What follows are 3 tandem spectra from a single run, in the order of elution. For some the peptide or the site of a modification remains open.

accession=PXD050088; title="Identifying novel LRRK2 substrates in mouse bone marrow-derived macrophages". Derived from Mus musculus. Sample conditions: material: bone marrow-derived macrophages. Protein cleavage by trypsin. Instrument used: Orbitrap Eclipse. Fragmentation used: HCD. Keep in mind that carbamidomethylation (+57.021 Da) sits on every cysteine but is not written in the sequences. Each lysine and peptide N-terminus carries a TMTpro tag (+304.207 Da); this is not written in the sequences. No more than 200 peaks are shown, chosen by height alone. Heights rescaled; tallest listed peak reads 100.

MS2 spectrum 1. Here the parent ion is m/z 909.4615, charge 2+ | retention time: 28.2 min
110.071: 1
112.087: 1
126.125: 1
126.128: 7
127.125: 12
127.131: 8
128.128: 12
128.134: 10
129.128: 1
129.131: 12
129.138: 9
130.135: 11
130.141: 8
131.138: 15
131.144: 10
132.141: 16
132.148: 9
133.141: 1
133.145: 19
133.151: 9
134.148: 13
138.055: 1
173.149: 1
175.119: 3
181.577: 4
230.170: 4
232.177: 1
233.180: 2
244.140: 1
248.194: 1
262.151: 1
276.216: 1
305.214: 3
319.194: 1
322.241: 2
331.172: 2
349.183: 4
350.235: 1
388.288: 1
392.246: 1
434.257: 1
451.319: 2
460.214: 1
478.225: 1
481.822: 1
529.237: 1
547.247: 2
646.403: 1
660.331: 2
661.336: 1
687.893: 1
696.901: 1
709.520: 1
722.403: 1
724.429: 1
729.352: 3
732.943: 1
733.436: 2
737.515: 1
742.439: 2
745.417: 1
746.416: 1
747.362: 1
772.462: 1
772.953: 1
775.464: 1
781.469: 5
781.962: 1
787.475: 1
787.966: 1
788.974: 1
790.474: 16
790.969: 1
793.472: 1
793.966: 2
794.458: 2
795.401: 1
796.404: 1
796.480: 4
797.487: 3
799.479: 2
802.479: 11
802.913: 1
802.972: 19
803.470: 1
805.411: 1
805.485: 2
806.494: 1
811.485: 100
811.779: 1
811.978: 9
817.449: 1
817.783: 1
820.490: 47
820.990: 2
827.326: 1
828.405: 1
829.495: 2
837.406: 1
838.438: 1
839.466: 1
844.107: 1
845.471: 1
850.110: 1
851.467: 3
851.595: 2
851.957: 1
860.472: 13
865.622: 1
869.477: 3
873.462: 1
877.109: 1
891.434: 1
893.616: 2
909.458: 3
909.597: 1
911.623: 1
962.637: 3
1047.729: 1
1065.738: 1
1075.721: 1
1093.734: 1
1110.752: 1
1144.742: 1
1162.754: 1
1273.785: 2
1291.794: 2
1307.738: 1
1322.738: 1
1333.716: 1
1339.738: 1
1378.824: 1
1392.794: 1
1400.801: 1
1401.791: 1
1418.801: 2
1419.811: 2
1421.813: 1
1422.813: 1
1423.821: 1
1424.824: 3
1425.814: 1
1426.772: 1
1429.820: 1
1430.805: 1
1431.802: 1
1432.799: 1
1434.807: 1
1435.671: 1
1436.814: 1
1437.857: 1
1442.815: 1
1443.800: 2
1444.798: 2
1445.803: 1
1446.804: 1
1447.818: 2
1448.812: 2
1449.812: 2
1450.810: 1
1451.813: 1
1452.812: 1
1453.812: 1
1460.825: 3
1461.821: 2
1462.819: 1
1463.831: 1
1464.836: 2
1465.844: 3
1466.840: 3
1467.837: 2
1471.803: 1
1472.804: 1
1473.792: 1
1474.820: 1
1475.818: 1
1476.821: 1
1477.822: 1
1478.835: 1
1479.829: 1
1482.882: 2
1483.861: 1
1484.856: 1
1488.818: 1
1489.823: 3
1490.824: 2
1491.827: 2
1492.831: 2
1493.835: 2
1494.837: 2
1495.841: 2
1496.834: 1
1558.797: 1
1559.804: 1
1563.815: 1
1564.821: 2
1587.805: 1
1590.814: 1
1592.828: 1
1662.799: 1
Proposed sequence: KRS[Phospho]ISES[Phospho]SR
Reliability: 70%
Lower-ranked matches: KRS[Phospho]IS[Phospho]ESSR - 20%; something unlisted - 10%
Protein match: Pinin (Pnn, O35691) | Taxon: Mus musculus | Measured neutral mass: 1816.908 Da
Fragment ions under the best match: 112.087 (Imm-R-NH3), 126.125 (tag reporter), 126.128 (tag reporter), 127.125 (tag reporter), 127.131 (tag reporter), 128.128 (tag reporter), 128.134 (tag reporter), 129.128 (tag reporter), 129.131 (tag reporter), 129.138 (tag reporter), 130.135 (tag reporter), 130.141 (tag reporter), 131.138 (tag reporter), 131.144 (tag reporter), 132.141 (tag reporter), 132.148 (tag reporter), 133.141 (tag reporter), 133.145 (tag reporter), 133.151 (tag reporter), 134.148 (tag reporter), 175.119 (y(1)), 244.140 (y(2)-H2O), 262.151 (y(2)), 305.214 (whole tag), 331.172 (y(3)-H3PO4), 460.214 (y(4)-H3PO4), 547.247 (y(5)-H3PO4), 646.403 (b(6)-H3PO4^2), 660.331 (y(6)-H3PO4), 661.336 (y(6)-H3PO4 iso1), 709.520 (a(1)), 737.515 (b(1)), 827.326 (y(7)-H3PO4), 860.472 (precursor-H3PO4^2), 865.622 (a(2)), 893.616 (b(2)), 909.458 (precursor^2), 962.637 (b(3)-H3PO4), 1075.721 (b(4)-H3PO4), 1162.754 (b(5)-H3PO4), 1291.794 (b(6)-H3PO4)

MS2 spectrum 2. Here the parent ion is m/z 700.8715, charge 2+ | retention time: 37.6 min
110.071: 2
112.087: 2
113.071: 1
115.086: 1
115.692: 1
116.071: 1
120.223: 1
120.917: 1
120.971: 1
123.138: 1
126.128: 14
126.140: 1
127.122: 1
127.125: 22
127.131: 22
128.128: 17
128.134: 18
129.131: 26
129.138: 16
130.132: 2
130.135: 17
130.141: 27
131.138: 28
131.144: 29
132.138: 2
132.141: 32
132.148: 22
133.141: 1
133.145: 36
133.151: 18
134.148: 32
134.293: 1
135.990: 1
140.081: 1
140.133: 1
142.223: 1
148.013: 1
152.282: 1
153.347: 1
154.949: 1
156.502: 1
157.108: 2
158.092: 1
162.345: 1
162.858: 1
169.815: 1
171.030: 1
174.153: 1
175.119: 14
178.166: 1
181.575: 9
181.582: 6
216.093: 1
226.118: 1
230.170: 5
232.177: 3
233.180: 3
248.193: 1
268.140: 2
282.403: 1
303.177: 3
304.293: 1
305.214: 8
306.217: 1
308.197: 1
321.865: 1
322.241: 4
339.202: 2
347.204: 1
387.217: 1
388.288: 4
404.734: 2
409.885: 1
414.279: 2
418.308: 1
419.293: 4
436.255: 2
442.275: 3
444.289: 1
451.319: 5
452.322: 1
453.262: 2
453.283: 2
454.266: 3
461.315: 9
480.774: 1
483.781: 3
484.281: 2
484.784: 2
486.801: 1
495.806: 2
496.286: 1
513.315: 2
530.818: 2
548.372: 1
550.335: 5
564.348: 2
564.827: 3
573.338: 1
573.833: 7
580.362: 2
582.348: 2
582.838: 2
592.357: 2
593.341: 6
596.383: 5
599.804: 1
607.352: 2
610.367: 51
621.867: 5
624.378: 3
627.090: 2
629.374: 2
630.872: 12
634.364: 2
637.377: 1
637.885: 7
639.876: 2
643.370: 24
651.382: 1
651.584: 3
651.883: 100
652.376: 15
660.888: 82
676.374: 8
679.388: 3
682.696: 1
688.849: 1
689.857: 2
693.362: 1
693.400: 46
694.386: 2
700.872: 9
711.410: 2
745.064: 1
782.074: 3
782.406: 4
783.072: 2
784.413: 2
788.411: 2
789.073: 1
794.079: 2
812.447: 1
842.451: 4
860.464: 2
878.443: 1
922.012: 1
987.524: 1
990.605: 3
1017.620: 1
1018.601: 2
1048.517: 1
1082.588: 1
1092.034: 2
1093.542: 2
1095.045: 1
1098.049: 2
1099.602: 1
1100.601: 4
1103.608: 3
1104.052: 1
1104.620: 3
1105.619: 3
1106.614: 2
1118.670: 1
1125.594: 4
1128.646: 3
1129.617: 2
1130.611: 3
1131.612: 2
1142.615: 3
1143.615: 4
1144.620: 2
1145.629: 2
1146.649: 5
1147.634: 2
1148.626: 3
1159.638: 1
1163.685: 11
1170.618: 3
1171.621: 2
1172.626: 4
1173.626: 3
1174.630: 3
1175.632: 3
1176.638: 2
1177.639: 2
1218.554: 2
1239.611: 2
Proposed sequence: RYS[Phospho]PPIQR
Reliability: 99%
Modified residues: phosphorylation on S3 | Calculated mass: 1399.7298 Da | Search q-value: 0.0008 | Protein match: Serine/arginine repetitive matrix protein 1 (Srrm1, Q52KI8) | Taxon: Mus musculus | Measured neutral mass: 1399.728 Da
Fragment ions: 112.087 (Imm-R-NH3), 126.128 (tag reporter), 127.122 (tag reporter), 127.125 (tag reporter), 127.131 (tag reporter), 128.128 (tag reporter), 128.134 (tag reporter), 129.131 (tag reporter), 129.138 (tag reporter), 130.132 (tag reporter), 130.135 (tag reporter), 130.141 (tag reporter), 131.138 (tag reporter), 131.144 (tag reporter), 132.138 (tag reporter), 132.141 (tag reporter), 132.148 (tag reporter), 133.141 (tag reporter), 133.145 (tag reporter), 133.151 (tag reporter), 134.148 (tag reporter), 157.108 (y(1)-H2O), 158.092 (y(1)-NH3), 175.119 (y(1)), 303.177 (y(2)), 305.214 (whole tag), 306.217 (whole tag iso1), 308.197 (internal PPI), 339.202 (internal PIQ), 436.255 (internal PPIQ), 461.315 (b(1)), 496.286 (y(4)-NH3), 513.315 (y(4)), 564.827 (b(7)-H3PO4^2), 593.341 (y(5)-NH3), 596.383 (a(2)), 607.352 (b(2)-NH3), 610.367 (y(5)), 624.378 (b(2)), 651.883 (precursor-H3PO4^2), 679.388 (y(6)-H3PO4), 693.400 (b(3)-H3PO4), 700.872 (precursor^2), 842.451 (y(7)-H3PO4), 1128.646 (b(7)-H3PO4)

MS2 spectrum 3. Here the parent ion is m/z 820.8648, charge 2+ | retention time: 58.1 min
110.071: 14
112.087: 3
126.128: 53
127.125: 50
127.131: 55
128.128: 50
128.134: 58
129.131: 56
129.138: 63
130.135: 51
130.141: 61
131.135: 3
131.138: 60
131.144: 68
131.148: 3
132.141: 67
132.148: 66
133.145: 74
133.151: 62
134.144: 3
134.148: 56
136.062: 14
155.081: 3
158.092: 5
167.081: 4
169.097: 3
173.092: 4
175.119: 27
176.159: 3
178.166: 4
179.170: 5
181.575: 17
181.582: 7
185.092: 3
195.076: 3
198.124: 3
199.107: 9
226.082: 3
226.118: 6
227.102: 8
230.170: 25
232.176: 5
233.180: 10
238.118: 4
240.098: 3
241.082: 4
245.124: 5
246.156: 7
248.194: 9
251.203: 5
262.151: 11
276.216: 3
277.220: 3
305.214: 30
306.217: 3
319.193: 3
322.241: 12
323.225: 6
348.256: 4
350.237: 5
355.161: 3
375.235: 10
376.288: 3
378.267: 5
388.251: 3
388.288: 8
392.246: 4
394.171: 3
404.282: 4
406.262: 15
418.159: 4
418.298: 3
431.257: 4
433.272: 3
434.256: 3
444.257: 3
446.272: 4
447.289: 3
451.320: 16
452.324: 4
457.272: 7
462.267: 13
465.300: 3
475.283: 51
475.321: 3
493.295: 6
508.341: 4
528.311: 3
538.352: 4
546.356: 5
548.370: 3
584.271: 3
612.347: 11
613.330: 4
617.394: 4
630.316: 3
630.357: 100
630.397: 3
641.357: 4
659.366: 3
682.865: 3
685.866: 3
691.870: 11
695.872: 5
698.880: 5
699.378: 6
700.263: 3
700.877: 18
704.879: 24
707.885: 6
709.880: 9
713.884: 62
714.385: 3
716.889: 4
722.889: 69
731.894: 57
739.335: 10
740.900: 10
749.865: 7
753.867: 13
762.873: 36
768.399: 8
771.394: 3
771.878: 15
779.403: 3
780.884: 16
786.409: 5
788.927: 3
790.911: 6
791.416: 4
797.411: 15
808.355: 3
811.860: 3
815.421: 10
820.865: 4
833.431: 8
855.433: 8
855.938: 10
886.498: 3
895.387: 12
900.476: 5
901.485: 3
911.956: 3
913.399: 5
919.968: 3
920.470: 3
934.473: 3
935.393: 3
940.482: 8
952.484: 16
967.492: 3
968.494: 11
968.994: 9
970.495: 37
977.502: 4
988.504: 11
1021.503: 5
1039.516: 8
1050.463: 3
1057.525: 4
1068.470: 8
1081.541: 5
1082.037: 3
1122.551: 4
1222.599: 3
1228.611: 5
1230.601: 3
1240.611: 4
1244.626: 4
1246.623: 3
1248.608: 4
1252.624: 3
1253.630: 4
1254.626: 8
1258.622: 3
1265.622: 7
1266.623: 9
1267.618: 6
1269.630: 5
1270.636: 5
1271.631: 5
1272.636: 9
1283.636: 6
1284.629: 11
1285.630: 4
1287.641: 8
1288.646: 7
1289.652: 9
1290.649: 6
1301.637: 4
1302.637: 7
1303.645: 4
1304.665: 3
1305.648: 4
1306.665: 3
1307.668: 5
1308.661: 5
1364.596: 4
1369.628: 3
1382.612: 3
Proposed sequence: TS[Phospho]PSSS[Phospho]PASLSR
Reliability: 95%
Modified residues: phosphorylation on S2 and phosphorylation on S6 | Calculated mass: 1639.7180 Da | Protein match: Choline-phosphate cytidylyltransferase A (Pcyt1a, P49586) | Taxon: Mus musculus | Measured neutral mass: 1639.715 Da
Fragment ions: 112.087 (Imm-R-NH3), 126.128 (tag reporter), 127.125 (tag reporter), 127.131 (tag reporter), 128.128 (tag reporter), 128.134 (tag reporter), 129.131 (tag reporter), 129.138 (tag reporter), 130.135 (tag reporter), 130.141 (tag reporter), 131.135 (tag reporter), 131.138 (tag reporter), 131.144 (tag reporter), 131.148 (tag reporter), 132.141 (tag reporter), 132.148 (tag reporter), 133.145 (tag reporter), 133.151 (tag reporter), 134.144 (tag reporter), 134.148 (tag reporter), 158.092 (y(1)-NH3), 175.119 (y(1)), 245.124 (y(2)-NH3), 262.151 (y(2)), 305.214 (whole tag), 306.217 (whole tag iso1), 375.235 (y(3)), 378.267 (a(1)), 406.262 (b(1)), 444.257 (y(4)-H2O), 462.267 (y(4)), 475.283 (b(2)-H3PO4), 612.347 (y(6)-H2O), 613.330 (y(6)-NH3), 630.357 (y(6)), 659.366 (b(4)-H3PO4), 699.378 (y(7)-H3PO4), 739.335 (b(4)-H2O), 771.878 (precursor-H3PO4^2), 786.409 (y(8)-H3PO4), 811.860 (precursor-H2O^2), 820.865 (precursor^2), 913.399 (b(6)-H3PO4), 970.495 (y(10)-H3PO4), 1050.463 (y(10)-H2O), 1068.470 (y(10))